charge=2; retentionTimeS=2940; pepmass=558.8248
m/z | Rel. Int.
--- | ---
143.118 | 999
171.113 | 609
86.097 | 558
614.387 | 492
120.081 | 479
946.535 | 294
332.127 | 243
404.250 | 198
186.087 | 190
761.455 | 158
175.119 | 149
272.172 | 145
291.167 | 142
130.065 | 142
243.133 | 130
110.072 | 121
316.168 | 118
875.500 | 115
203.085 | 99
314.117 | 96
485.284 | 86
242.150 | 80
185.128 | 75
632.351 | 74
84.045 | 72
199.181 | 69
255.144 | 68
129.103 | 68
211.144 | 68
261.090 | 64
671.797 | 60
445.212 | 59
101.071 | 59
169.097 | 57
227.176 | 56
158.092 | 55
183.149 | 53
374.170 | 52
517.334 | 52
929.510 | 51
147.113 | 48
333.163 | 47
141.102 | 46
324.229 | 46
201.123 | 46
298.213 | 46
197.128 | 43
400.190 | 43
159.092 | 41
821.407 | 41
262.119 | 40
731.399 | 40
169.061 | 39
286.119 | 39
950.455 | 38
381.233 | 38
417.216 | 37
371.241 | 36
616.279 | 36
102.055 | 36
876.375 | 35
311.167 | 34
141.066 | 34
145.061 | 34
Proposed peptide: AVANFPILGSK (99%)
Molecular formula: C52H85N13O14 | Cleavages seen: 8 of 10 | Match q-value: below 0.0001
Peak annotations: imm L/I = 86.097 | imm F = 120.081 | y1-H2O = 129.103 | a2 = 143.118 | int GS = 145.061 | y1 = 147.113 | int AN-CO = 158.092 | b2 = 171.113 | int PI-CO = 183.149 | int AN = 186.087 | int IL-CO = 199.181 | int PI = 211.144 | int IL = 227.176 | b3 = 242.150 | int NF = 262.119 | y3 = 291.167 | int PIL = 324.229 | y7++ = 381.233 | y4 = 404.250 | y5 = 517.334 | y6 = 614.387 | y7 = 761.455 | y8 = 875.500 | y9-NH3 = 929.510 | y9 = 946.535

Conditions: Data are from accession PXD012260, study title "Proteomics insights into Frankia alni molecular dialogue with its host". Sample source (organism): Frankia alni ACN14a. Sample details: strain: ACN14a. Digest: trypsin. The measurements were made on Q Exactive.